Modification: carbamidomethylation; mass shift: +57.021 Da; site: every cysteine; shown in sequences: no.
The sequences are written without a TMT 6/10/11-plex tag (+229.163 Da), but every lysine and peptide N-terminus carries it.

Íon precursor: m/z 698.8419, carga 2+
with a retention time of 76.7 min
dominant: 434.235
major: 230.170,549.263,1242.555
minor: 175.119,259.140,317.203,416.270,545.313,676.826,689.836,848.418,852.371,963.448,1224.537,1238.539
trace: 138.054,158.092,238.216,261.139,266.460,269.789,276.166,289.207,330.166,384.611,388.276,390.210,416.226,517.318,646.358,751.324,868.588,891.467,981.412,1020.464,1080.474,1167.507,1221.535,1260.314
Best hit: SVETSDDGTTR (prob. 99%)
Precursor error: +0.9 ppm | Explained intensity: 79% | Bonds covered: 9 of 10 | Source protein: Catenin delta-1 (CTNND1, O60716) | Organism: Homo sapiens | Residues the ladder does not order: S5-D6
Interpreted peaks:
y1	175.119
y2	276.166
y4	434.235
y5	549.263
y7	751.324
y8	852.371
y9	981.412
y10	1080.474
b1	317.203
b2	416.270
b3	545.313
b4	646.358
b6	848.418
b7	963.448
b8	1020.464
y1-NH3	158.092
y2-NH3	259.140
y4-H2O	416.226
a1	289.207
a2	388.276
a3	517.318
parent-H2O²⁺	689.836
internal VET	330.166
whole tag	230.170

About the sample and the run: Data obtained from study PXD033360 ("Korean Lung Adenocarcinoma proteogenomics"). Organism of origin: Homo sapiens. Conditions of this sample: material: lung tissue; clinical group: never-smoker lung adenocarcinoma without EGFR or ALK alteration; extract: tryptic peptides, high-pH reversed-phase fraction, global proteome; fraction: 24. enzyme=trypsin. Instrument used: Q Exactive. Fragmentation used: HCD.